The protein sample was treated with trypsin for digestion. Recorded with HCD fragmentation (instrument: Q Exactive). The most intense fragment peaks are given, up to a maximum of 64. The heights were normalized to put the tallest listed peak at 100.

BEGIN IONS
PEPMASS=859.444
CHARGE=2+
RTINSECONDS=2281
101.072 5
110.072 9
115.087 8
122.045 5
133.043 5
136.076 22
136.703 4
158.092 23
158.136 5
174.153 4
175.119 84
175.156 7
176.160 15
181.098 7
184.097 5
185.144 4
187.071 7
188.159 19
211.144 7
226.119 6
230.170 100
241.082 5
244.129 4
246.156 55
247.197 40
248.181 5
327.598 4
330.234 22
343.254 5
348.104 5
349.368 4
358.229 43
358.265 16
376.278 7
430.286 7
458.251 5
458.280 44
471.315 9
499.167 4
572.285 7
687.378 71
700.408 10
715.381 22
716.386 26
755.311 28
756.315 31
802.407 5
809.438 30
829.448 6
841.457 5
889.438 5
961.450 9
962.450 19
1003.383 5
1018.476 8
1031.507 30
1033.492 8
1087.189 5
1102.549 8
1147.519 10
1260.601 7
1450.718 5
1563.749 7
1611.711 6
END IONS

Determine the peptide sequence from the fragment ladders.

The precursor is at m/z 859.444, its charge is 2+, and its neutral mass is 1716.873 Da.

y series | from C-terminus | start H2O + H+ (19.018):
y1 175.119: +156.101 = R
y2 246.156: +71.037 = A
y ion 687.378: +441.222 = a stretch of undetermined residues
y ion 802.407: +115.029 = D
y ion 889.438: +87.031 = S
y ion 1018.476: +129.038 = E
y ion 1147.519: +129.043 = E
y ion 1260.601: +113.082 = L/I
Difference between MH+ and the last y ion: 457.28 = possibly D + L/I, or E + V, after taking off the terminal +229.16 (order not shown)

The b ladder begins at 1.007 (a proton) and is read from the N-terminus:
b ion 458.280: +457.273 = possibly D + L/I, or E + V, or M + P, after taking off the terminal +229.16 (order not shown)
b ion 700.408: +242.128 = possibly E + L/I (order not shown)
b ion 829.448: +129.040 = E
b ion 1031.507: +202.059 = possibly A + M, or D + S (order not shown)
b ion 1102.549: +71.042 = A

Joining the ladders at b 1102.549 and y 246.156: 370.18 = a stretch of undetermined residues

Putting the steps together: [gap 457.273]LEESDA[gap 370.18]AR. This is not a full sequence. Any L could be I.

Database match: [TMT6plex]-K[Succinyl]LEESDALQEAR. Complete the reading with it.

[TMT6plex]-K[Succinyl] accounts for the 457.273 gap (calc. 457.274).
LQE accounts for the 370.18 gap (calc. 370.185).
Total: 1716.873 Da calculated, 1716.873 Da from the precursor.

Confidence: probable
Assignments:
ion	m/z
y1	175.119
y2	246.156
y6	687.378
y7	802.407
y8	889.438
y9	1018.476
y10	1147.519
y11	1260.601
b1	458.280
b3	700.408
b4	829.448
b6	1031.507
b7	1102.549
y1-NH3	158.092
a1	430.286
imm(Q)	101.072
tag ion	230.170